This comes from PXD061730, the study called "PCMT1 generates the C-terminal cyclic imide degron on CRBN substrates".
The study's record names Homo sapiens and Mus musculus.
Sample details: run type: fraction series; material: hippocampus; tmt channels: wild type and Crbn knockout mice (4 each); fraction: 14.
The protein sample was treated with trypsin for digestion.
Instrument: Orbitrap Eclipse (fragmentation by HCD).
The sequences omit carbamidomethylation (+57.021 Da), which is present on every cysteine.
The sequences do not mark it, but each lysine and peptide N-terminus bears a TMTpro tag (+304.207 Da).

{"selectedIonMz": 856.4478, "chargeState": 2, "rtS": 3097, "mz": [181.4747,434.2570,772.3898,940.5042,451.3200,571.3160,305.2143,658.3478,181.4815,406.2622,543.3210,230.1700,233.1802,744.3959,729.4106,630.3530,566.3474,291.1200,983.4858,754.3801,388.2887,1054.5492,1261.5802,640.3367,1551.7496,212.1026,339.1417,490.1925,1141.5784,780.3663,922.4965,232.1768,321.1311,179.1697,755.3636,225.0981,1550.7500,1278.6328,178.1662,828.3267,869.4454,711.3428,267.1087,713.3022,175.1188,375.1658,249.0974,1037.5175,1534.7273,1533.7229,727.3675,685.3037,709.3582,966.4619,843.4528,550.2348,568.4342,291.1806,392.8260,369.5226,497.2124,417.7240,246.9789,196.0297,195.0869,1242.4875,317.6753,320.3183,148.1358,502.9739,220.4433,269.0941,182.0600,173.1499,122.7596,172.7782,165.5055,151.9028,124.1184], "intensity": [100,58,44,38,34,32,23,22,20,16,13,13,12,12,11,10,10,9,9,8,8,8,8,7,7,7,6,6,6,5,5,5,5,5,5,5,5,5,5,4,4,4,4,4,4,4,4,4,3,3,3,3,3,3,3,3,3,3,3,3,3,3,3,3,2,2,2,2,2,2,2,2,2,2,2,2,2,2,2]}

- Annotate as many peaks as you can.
  y1+	451.3200
y2+	566.3474
y3+	729.4106
y4+	843.4528
y5+	940.5042
y6+	1054.5492
y7+	1141.5784
y8+	1278.6328
b1+	434.2570
b2+	571.3160
b3+	658.3478
b4+	772.3898
b5+	869.4454
b6+	983.4858
b8+	1261.5802
y5-H2O+	922.4965
y6-NH3+	1037.5175
b3-H2O+	640.3367
b4-H2O+	754.3801
b4-NH3+	755.3636
b6-NH3+	966.4619
a1+	406.2622
a2+	543.3210
a3+	630.3530
a4+	744.3959
int NP	212.1026
int HS	225.0981
int HSN-H2O	321.1311
int HSN	339.1417
int PNY	375.1658
int PNYD	490.1925
intact tag	305.2143

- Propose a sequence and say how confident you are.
  1. EHSNPNYDK (very strong)

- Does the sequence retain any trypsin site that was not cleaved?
  No, none.